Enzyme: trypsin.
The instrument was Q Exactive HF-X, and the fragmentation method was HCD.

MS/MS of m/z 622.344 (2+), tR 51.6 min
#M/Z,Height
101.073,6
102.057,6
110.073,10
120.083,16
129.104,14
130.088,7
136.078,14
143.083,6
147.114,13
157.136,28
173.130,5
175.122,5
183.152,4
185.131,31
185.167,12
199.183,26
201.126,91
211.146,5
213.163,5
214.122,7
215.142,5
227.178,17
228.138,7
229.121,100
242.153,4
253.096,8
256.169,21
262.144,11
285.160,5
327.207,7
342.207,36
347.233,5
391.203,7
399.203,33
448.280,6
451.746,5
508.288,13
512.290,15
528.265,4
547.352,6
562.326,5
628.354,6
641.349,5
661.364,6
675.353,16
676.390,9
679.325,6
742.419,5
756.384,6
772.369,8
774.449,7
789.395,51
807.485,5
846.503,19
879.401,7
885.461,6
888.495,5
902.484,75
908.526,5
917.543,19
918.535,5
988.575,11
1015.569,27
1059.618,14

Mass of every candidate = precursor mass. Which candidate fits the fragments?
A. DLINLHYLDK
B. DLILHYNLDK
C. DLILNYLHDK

Candidate C. Per candidate, the matched b and y ions number 9 for A, 9 for B and 12 for C.

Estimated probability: 0.99
Identified fragments:
147.114: y1
262.144: y2
399.203: y3
512.290: y4
675.353: y5
789.395: y6
902.484: y7
451.746: y7(2+)
1015.569: y8
508.288: y8(2+)
229.121: b2
342.207: b3
129.104: y1-18
130.088: y1-17
772.369: y6-17
885.461: y7-17
201.126: a2
199.183: LI-28 internal
227.178: LI internal
228.138: LN internal
253.096: HD internal
391.203: LNY internal
528.265: NYLH internal
110.073: immonium H
136.078: immonium Y
Likely co-fragmented peptide: ALAAAGLEVTSIK, 2+, precursor 622.38. Ions: b2 185.131, b3 256.169, b4 327.207, y3 347.233, y4 448.280, y5 547.352, y8 846.503, y9 917.543, y10 988.575, y11 1059.618